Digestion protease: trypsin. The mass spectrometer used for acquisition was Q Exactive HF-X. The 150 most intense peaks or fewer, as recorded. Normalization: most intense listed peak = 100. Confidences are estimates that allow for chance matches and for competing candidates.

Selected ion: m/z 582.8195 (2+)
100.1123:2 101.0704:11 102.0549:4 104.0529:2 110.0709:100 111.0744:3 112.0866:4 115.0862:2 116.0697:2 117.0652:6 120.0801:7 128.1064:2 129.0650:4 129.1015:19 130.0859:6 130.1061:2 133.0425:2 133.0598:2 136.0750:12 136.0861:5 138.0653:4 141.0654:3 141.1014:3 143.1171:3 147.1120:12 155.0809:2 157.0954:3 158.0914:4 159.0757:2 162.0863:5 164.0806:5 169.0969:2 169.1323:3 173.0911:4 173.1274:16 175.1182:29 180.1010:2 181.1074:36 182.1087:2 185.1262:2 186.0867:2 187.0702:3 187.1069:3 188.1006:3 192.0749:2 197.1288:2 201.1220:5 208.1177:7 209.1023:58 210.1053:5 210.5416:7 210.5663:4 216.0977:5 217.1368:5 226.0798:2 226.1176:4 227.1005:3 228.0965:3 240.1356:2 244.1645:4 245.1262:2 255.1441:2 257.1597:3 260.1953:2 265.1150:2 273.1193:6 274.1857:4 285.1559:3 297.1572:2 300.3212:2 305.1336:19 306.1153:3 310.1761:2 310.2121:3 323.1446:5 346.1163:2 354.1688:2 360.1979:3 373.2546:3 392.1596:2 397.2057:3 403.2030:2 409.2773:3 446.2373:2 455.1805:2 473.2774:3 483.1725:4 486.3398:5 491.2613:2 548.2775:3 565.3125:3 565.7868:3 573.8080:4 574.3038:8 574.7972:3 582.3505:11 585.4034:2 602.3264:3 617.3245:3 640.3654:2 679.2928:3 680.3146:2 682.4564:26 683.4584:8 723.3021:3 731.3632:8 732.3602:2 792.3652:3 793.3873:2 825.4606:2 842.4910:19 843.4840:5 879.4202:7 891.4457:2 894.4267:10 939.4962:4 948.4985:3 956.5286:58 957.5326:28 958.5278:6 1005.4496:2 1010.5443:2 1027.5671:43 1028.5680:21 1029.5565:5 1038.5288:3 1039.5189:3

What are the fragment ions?
m/z 175.12: y1
m/z 274.19: y2
m/z 373.25: y3
m/z 486.34: y4
m/z 585.40: y5
m/z 682.46: y6
m/z 842.49: y7
m/z 956.53: y8
m/z 1027.57: y9
m/z 209.10: b2
m/z 323.14: b3
m/z 483.17: b4
m/z 679.29: b6
m/z 891.45: b8
m/z 158.09: y1-NH3
m/z 257.16: y2-NH3
m/z 825.46: y7-NH3
m/z 939.50: y8-NH3
m/z 1010.54: y9-NH3
m/z 305.13: b3-H2O
m/z 306.12: b3-NH3
m/z 181.11: a2
m/z 455.18: a4
m/z 573.81: precursor-H2O++
m/z 574.30: precursor-NH3++
m/z 169.13: internal PV-CO
m/z 186.09: internal AN
m/z 197.13: internal PV
m/z 310.21: internal PVL
m/z 346.12: internal ANC[Carbamidomethyl]
m/z 409.28: internal PVLV
m/z 110.07: imm H
m/z 112.09: imm R-NH3
m/z 133.04: imm C(cam)
m/z 111.07: imm H isotope
m/z 182.11: a2 isotope
m/z 210.11: b2 isotope
m/z 683.46: y6 isotope
m/z 957.53: y8 isotope
m/z 958.53: y8 2nd isotope
m/z 1028.57: y9 isotope

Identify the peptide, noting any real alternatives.
HANC[Carbamidomethyl]PVLVVR, probability 0.99

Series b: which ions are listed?
b2, b3, b4, b6 and b8.

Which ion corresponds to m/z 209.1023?
That peak, m/z 209.1023, is b2: the first 2 residues (HA), charge 1+.

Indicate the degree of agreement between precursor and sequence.
Calculation gives m/z 582.8190, hence an error of +0.9 ppm.